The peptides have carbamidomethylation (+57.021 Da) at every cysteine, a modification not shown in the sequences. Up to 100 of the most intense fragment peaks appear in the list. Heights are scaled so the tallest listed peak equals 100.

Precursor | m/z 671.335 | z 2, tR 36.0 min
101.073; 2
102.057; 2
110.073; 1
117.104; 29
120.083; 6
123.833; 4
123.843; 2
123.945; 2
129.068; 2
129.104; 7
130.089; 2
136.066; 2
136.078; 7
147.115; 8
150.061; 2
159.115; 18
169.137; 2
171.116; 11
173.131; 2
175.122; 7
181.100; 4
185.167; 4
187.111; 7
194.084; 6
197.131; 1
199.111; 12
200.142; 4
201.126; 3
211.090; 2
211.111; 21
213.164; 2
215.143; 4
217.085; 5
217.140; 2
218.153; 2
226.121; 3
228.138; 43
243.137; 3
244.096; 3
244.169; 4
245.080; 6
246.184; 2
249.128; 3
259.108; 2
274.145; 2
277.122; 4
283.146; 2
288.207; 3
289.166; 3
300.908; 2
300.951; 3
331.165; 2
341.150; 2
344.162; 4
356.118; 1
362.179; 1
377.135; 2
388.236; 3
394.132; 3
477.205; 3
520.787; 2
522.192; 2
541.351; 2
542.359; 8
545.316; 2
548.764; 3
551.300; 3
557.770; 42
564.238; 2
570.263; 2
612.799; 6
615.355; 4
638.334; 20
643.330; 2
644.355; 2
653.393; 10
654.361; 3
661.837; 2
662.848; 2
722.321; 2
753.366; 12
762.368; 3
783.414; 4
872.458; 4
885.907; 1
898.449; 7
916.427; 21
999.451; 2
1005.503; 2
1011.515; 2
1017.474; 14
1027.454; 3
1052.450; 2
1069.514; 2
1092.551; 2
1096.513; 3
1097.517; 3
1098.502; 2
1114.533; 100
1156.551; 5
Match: VQPTYDSYVNR (confidence 99%)
Modified residues: none; Monoisotopic mass: 1340.6361 Da; Backbone bonds with an ion: 9 of 10
Peaks accounted for: 175.12: y_1, 289.17: y_2, 388.24: y_3, 551.30: y_4, 638.33: y_5, 753.37: y_6, 916.43: y_7, 1017.47: y_8, 1114.53: y_9, 557.77: y_9++, 228.14: b_2, 1096.51: y_9-H2O, 548.76: y_9-H2O++, 612.80: y_10-H2O++, 211.11: b_2-NH3, 200.14: a_2, 171.12: int PT-CO, 181.10: int PT-H2O, 199.11: int PT, 226.12: int QP, 362.18: int PTY, 477.21: int PTYD, 564.24: int PTYDS, 101.07: Imm-Q, 136.08: Imm-Y, 1097.52: y_9-H2O iso1

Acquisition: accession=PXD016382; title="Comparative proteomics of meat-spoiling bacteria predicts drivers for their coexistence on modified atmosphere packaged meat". Sample details: material: bacterial cells; medium: meat simulation medium; time: exponential growth phase. Digestion: trypsin. MS/MS on Q Exactive HF-X, fragmentation by HCD.